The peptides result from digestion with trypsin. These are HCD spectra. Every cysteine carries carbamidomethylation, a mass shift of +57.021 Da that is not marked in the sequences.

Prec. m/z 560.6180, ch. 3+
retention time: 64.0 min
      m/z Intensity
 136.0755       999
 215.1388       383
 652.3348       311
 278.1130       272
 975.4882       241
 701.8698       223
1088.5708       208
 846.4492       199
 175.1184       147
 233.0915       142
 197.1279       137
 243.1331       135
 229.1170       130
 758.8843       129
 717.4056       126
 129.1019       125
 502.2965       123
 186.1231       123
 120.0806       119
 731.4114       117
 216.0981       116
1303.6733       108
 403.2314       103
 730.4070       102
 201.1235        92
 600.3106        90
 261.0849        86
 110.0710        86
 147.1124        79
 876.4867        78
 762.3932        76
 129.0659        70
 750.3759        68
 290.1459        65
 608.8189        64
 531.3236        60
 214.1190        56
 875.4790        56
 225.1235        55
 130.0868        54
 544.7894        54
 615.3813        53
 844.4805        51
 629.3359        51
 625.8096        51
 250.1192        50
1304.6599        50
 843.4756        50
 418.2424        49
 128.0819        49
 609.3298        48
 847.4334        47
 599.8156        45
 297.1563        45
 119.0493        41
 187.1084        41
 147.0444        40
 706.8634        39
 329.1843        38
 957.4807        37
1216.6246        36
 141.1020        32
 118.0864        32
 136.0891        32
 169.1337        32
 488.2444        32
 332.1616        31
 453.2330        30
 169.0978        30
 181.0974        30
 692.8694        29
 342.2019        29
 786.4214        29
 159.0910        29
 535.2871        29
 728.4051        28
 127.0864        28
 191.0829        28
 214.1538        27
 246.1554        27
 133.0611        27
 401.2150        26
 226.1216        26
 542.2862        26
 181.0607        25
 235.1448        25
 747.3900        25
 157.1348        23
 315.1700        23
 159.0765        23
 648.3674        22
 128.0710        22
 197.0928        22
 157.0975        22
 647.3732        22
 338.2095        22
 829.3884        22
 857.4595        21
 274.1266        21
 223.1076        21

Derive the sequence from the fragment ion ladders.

A neutral mass of 1678.832 Da follows from the precursor at m/z 560.6180 with charge 3+.

y ions: C-terminus first, starting mass water plus a proton (19.018):
y1 147.1124: +128.0946 = K
y3 418.2424: +271.1300 = maybe D + R; order not shown
y4 531.3236: +113.0812 = L/I
y5 717.4056: +186.0820 = W
y6 846.4492: +129.0436 = E
y7 975.4882: +129.0390 = E
y8 1088.5708: +113.0826 = L/I
y9 1216.6246: +128.0538 = Q
y10 1303.6733: +87.0487 = S
Subtract the last y ion from the whole peptide (MH+): 376.17 = a gap, not read here

From these steps alone: (376.17 Da)SQLEEWL(271.1300 Da)K. I and L are not distinguished.

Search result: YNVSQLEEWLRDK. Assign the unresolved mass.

Gap 376.17 -> YNV (376.175)
Gap 271.1300 -> RD (271.128)
Whole peptide: calculated 1678.831 Da, measured 1678.832.

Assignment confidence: confident
Annotated peaks: y1-H2O+ = 129.1019 | y1-NH3+ = 130.0868 | Y immonium = 136.0755 | y1+ = 147.1124 | W immonium = 159.0910 | VS-H2O internal = 169.0978 | NV-CO internal = 186.1231 | VS internal = 187.1084 | NV internal = 214.1190 | LE-CO internal = 215.1388 | SQ internal = 216.0981 | LE-H2O internal = 225.1235 | LE internal = 243.1331 | a2+ = 250.1192 | b2-NH3+ = 261.0849 | b2+ = 278.1130 | SQL internal = 329.1843 | y3-NH3+ = 401.2150 | y3+ = 418.2424 | y7++ = 488.2444 | y4+ = 531.3236 | y8++ = 544.7894 | y9-H2O++ = 599.8156 | y9-NH3++ = 600.3106 | y9++ = 608.8189 | y10++ = 652.3348 | y11-H2O++ = 692.8694 | y11++ = 701.8698 | y5+ = 717.4056 | y12-NH3++ = 750.3759 | y12++ = 758.8843 | y6+ = 846.4492 | y7-H2O+ = 957.4807 | y7+ = 975.4882 | y8+ = 1088.5708 | y9+ = 1216.6246 | y10+ = 1303.6733